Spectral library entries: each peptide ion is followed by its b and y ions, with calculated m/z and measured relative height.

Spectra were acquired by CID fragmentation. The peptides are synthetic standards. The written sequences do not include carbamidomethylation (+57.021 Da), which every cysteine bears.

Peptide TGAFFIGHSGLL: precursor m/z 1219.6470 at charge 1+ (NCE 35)
389.239; 1.0% (y4)
526.298; 7.0% (y5)
583.320; 17.0% (y6)
637.334; 2.0% (b6)
694.356; 1.0% (b7)
696.404; 11.0% (y7)
831.415; 29.0% (b8)
843.472; 10.0% (y8)
918.447; 30.0% (b9)
975.468; 15.0% (b10)
990.541; 5.0% (y9)
1061.578; 6.0% (y10)
1088.552; 100.0% (b11)
1118.599; 1.0% (y11)

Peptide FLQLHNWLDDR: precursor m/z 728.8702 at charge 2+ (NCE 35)
261.160; 40.0% (b2)
290.146; 14.3% (y2)
389.218; 5.7% (b3)
478.223; 48.6% (y7++)
502.302; 2.9% (b4)
518.257; 8.6% (y4)
526.787; 2.9% (b8++)
534.765; 65.7% (y8++)
584.301; 2.9% (b9++)
598.794; 100.0% (y9++)
639.361; 28.6% (b5)
641.814; 20.0% (b10++)
655.336; 40.0% (y10++)
704.336; 22.9% (y5)
753.404; 2.9% (b6)
818.379; 57.1% (y6)
939.484; 2.9% (b7)
955.438; 62.8% (y7)
1068.522; 25.7% (y8)
1167.595; 11.4% (b9)
1196.581; 54.3% (y9)
1282.621; 11.4% (b10)

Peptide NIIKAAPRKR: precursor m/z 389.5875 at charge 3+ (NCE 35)
175.119; 4.0% (y1)
228.134; 8.0% (b2)
314.206; 6.0% (y5++)
341.218; 4.0% (b3)
349.725; 9.0% (y6++)
354.724; 18.0% (b7++)
413.772; 19.0% (y7++)
432.774; 1.0% (b8++)
469.313; 1.0% (b4)
470.314; 100.0% (y8++)
496.822; 8.0% (b9++)
526.856; 6.0% (y9++)